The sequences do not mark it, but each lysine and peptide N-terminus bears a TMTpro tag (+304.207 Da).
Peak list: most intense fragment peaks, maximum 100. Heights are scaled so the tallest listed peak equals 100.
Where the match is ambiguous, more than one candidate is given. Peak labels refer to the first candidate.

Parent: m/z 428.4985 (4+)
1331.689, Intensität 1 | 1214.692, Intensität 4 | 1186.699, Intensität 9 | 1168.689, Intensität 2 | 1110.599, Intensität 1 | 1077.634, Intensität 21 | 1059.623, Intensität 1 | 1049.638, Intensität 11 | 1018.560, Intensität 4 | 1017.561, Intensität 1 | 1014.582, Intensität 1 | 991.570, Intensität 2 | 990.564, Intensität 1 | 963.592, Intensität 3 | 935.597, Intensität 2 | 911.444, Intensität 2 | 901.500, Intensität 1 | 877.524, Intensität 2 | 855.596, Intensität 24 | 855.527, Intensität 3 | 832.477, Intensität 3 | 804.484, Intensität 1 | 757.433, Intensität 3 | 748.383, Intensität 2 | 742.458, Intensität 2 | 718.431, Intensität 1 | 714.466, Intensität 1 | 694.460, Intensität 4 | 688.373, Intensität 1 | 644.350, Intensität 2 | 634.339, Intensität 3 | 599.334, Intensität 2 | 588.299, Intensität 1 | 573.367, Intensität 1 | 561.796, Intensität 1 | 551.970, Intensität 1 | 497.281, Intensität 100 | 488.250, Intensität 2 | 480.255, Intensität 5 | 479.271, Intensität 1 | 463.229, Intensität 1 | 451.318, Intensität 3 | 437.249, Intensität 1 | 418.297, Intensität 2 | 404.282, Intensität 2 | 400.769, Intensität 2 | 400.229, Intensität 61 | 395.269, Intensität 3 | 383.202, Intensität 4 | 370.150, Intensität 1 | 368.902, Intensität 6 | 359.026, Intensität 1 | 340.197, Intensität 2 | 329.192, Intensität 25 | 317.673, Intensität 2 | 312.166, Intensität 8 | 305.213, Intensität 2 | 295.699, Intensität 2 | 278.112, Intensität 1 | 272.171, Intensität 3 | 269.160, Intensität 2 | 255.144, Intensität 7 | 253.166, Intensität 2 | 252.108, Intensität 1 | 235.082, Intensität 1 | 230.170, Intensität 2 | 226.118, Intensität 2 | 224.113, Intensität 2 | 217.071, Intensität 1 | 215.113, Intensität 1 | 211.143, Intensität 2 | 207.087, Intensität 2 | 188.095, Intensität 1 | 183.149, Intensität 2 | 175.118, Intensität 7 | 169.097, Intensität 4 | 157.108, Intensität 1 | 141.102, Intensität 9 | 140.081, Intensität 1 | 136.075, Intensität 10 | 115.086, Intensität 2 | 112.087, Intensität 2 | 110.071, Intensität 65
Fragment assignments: none
Proposed sequence: no peptide assigned
Precursor neutral mass: 1709.965 Da

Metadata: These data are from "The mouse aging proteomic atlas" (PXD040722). The material is from Mus musculus. Conditions of this sample: strain: C57BL/6J; genotype: wild type; mixed in run: ages 6, 15, 24 and 30 months. Digest: trypsin. Instrument for these spectra: Orbitrap Fusion Lumos.